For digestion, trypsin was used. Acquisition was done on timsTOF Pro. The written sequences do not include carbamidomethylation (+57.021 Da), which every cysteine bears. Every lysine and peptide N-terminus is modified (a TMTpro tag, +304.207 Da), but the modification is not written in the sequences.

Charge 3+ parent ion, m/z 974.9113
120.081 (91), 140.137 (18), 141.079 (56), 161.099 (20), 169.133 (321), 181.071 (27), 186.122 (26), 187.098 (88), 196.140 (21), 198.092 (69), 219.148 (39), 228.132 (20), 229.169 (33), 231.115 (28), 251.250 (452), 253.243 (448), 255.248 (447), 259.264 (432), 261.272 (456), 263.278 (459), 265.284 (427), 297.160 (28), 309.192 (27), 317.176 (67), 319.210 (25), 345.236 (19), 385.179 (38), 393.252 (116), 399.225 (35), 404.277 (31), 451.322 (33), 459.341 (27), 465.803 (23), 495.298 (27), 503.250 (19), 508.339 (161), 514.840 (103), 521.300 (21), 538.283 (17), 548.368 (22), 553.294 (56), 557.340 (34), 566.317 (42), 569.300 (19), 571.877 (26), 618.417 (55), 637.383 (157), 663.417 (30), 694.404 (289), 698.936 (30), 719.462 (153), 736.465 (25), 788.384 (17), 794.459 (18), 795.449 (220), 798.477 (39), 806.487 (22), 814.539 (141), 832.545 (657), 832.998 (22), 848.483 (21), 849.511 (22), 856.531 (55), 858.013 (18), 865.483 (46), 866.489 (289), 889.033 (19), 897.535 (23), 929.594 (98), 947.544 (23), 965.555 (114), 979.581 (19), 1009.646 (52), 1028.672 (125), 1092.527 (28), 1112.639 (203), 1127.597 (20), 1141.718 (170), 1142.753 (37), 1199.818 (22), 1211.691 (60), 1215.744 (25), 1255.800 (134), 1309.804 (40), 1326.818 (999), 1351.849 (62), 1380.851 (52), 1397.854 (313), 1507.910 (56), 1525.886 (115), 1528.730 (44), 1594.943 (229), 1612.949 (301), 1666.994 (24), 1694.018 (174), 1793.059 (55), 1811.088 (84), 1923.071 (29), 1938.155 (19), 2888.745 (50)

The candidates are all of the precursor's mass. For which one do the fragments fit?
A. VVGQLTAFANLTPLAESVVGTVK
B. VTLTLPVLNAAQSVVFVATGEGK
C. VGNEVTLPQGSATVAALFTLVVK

Which one? B, VTLTLPVLNAAQSVVFVATGEGK.

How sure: 99%
Annotated peaks: 120.081 = immonium F | 228.132 = internal LN | 385.179 = internal NAAQ | 404.277 = b(1) | 451.322 = y(1) | 508.339 = y(2) | 618.417 = b(3) | 637.383 = y(3) | 694.404 = y(4) | 719.462 = b(4) | 795.449 = y(5) | 814.539 = b(5)-H2O | 832.545 = b(5) | 848.483 = y(6)-H2O | 866.489 = y(6) | 929.594 = b(6) | 947.544 = y(7)-H2O | 965.555 = y(7) | 1028.672 = b(7) | 1112.639 = y(8) | 1211.691 = y(9) | 1255.800 = b(9) | 1309.804 = b(10)-NH3 | 1326.818 = b(10) | 1380.851 = b(11)-NH3 | 1397.854 = b(11) | 1507.910 = b(12)-H2O | 1594.943 = b(13)-H2O | 1612.949 = b(13) | 1694.018 = b(14)-H2O | 1793.059 = b(15)-H2O | 1811.088 = b(15)